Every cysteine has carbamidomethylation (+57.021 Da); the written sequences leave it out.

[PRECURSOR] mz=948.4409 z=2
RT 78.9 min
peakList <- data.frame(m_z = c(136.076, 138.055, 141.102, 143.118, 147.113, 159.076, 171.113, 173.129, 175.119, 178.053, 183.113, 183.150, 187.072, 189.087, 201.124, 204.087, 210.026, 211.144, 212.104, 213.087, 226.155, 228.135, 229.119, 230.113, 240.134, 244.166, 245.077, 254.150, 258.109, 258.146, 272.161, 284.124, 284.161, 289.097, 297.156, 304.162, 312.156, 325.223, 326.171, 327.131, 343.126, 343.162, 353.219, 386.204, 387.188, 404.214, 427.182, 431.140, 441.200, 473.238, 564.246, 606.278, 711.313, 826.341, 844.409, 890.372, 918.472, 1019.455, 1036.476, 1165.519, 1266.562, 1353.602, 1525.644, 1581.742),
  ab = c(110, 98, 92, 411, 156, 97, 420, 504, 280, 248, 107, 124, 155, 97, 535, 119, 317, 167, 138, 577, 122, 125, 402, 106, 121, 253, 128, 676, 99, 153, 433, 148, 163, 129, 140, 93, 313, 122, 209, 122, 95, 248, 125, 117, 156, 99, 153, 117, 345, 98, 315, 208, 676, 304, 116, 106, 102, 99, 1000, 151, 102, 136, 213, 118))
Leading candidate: GITVGDSTEPLDFCQEK
Chance of being right: 0.99
Mass error: +2.8 ppm; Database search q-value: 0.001; Precursor neutral mass: 1894.867 Da
Peak annotations:
a2	143.12
y1	147.11
b2	171.11
internal TV-CO	173.13
internal TV-H2O	183.11
internal PL-CO	183.15
internal ST	189.09
internal TV	201.12
internal PL	211.14
internal LD	229.12
internal QE-CO	230.11
a3	244.17
b3-H2O	254.15
internal QE	258.11
y2-H2O	258.15
b3	272.16
internal CQ	289.10
internal PLD	326.17
b4-H2O	353.22
y3-H2O	386.20
y3-NH3	387.19
y3	404.21
internal PLDF	473.24
y4	564.25
y5	711.31
y6	826.34
y8-NH3	1019.46
y8	1036.48
y9	1165.52
y10	1266.56
y11	1353.60
y13	1525.64

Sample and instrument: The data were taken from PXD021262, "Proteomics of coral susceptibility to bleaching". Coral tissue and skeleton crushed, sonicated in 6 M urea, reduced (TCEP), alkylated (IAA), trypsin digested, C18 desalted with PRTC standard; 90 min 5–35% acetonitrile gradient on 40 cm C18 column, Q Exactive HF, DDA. The sample: organism: Montipora capitata; material: coral tissue and skeletal matrix. The protease used was trypsin. Ions fragmented via HCD.